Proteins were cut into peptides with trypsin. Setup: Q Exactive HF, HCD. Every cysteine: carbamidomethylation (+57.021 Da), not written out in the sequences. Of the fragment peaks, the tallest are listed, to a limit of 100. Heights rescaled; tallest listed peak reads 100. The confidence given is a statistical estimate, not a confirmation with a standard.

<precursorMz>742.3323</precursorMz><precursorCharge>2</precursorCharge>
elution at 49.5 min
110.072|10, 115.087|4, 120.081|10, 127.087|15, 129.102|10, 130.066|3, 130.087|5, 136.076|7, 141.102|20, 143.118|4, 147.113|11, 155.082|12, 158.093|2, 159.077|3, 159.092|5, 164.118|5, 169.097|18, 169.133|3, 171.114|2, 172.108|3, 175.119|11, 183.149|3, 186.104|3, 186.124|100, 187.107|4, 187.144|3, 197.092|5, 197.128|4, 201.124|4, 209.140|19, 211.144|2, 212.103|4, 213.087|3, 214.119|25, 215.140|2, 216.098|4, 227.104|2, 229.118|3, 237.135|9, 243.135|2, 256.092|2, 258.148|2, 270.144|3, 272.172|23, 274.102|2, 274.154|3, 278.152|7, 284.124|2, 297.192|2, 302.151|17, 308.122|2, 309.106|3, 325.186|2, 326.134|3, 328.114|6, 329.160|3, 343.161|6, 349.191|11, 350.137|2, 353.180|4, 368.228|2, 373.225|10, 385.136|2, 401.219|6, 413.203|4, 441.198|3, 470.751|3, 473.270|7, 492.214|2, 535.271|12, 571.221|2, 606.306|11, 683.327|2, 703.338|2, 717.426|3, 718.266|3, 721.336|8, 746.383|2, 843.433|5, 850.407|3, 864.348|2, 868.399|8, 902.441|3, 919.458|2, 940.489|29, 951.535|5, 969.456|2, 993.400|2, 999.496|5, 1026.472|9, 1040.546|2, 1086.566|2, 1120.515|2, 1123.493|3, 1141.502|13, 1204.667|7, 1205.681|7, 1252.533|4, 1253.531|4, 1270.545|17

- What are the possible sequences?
  1. NVEDGTFDAWAMK (99%)

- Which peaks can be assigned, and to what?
  186.124 (a2), 214.119 (b2), 1270.545 (y11), 1141.502 (y10), 535.271 (y4), 606.306 (y5), 349.191 (y3), 147.113 (y1), 129.102 (y1-H2O), 120.081 (Imm-F), 1026.472 (y9), 868.399 (y7), 721.336 (y6), 278.152 (y2), 343.161 (b3), 130.087 (y1-NH3), 197.092 (b2-NH3), 159.092 (Imm-W), 1253.531 (y11-H2O M+1), 1252.533 (y11-H2O), 201.124 (VE-CO internal), 159.077 (GT internal), 229.118 (VE internal), 329.160 (AWA internal), 326.134 (b3-NH3), 1123.493 (y10-H2O), 274.102 (DGT internal), 969.456 (y8), 256.092 (DGT-H2O internal)

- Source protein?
  DsbA family protein (OGH68_09010, A0ABY6I3Q1), residues 211 to 223.

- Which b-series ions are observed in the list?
  b2 and b3.